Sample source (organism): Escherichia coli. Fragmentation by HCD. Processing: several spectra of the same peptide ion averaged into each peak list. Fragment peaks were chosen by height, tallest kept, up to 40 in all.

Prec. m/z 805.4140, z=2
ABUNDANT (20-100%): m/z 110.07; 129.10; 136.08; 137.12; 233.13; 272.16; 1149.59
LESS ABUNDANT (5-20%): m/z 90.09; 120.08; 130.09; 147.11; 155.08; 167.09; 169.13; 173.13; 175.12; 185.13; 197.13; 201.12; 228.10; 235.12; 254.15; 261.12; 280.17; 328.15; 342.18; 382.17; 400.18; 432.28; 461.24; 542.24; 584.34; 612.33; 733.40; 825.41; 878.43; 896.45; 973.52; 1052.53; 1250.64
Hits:
#1 YPVTPGVATHVTDSR(+10) | 99%
Mods: a heavy SILAC label on R15; Matched intensity: 64%
Peak labels:
mz,ion
110.07,immonium H
136.08,immonium Y
155.08,internal PG
169.13,internal PV-CO
173.13,internal VT-CO
185.13,y1
197.13,internal PV
201.12,internal VT
233.13,a2
254.15,y2-H2O
261.12,b2
272.16,y2
342.18,b3-H2O
461.24,b4
825.41,y7
878.43,y8-H2O
896.45,y8
1052.53,y10
1149.59,y11
1250.64,y12